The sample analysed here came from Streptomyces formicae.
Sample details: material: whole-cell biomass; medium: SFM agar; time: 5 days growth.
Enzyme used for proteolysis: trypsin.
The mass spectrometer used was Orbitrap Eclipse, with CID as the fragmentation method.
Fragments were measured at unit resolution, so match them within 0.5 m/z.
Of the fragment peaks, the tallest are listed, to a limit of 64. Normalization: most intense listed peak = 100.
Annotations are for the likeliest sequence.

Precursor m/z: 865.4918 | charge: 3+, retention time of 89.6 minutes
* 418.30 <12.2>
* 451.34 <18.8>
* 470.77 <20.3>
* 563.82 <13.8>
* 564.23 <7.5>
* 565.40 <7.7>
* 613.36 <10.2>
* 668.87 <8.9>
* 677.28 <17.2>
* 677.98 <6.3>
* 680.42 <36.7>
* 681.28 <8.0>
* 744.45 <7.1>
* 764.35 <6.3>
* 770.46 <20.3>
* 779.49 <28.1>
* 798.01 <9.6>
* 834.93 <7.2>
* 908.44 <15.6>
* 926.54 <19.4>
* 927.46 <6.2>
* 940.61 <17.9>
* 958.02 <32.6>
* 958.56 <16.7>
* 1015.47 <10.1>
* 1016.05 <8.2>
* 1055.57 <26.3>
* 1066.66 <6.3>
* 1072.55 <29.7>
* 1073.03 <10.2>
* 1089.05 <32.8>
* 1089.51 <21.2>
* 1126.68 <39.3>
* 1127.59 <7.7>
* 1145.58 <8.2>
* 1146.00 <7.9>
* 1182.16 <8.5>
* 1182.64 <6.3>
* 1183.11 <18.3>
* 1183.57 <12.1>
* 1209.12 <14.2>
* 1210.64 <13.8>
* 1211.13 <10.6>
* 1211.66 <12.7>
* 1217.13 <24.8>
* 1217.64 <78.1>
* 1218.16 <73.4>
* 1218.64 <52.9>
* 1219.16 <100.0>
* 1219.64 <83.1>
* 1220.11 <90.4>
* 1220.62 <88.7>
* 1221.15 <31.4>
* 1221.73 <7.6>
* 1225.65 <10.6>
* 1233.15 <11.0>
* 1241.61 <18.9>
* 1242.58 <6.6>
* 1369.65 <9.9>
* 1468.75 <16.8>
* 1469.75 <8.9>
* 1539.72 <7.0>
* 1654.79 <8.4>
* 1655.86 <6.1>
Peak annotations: b1 (418.30), y1 (451.34), y3++ (470.77), y5++ (563.82), b2 (565.40), y6++ (613.36), y7++ or y13+++ (677.28), b3 (680.42), b3 13C (681.28), y9++ (770.46), b4 (779.49), y10++ (834.93), y11++ or b5-H2O (908.44), b5 (926.54), b5 13C (927.46), y3 (940.61), y12++ (958.02), y13++ (1015.47), b6 (1055.57), b14++ (1072.55), y14++ (1089.05), y5 (1126.68), y5 13C (1127.59), y6 (1225.65), b8 (1241.61), b8 13C (1242.58), b9 (1369.65), b10 (1468.75), b10 13C (1469.75), b12 (1654.79), b12 13C (1655.86)
Possible peptides:
- (tmtpro)-LFDVFEGEQVGEGK(tmtpro)K(tmtpro)	99%
PTMs: a TMTpro tag on the N-terminus, a TMTpro tag on K14 and a TMTpro tag on K15; Theoretical neutral mass: 2593.4573 Da; Explained intensity: 38%; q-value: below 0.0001; Protein match: Phenylalanine--tRNA ligase beta subunit (pheT, A0A291Q3X9); Taxon: Streptomyces formicae; Observed mass: 2593.454 Da